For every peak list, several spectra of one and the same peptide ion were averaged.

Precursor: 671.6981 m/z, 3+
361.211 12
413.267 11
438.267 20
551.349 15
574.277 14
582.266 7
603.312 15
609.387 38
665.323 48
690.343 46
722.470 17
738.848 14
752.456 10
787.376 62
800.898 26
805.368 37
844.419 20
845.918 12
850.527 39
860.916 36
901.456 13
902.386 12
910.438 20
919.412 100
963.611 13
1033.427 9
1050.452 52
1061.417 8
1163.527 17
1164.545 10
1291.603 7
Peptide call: VLLSPVLQLMNDSNQSVR - confident
Elemental formula: C86H149N25O28S | Share of listed intensity explained: 69% | Bond coverage: 11 of 17 | Order taken from the database: V1-L3, P5-V6, N14-Q15, S16-R18
Identified fragments:
* 361.211 = y3
* 413.267 = b4
* 438.267 = int PVLQ
* 551.349 = int PVLQL
* 582.266 = y10^2
* 603.312 = y5
* 609.387 = b6
* 690.343 = y6
* 722.470 = b7
* 800.898 = y14^2
* 805.368 = y7
* 844.419 = y15^2
* 850.527 = b8
* 902.386 = y8-17
* 919.412 = y8
* 963.611 = b9
* 1033.427 = y9-17
* 1050.452 = y9
* 1163.527 = y10
* 1164.545 = y10 13C
* 1291.603 = y11

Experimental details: Organism(s): Zea mays. For these spectra the fragmentation method was CID.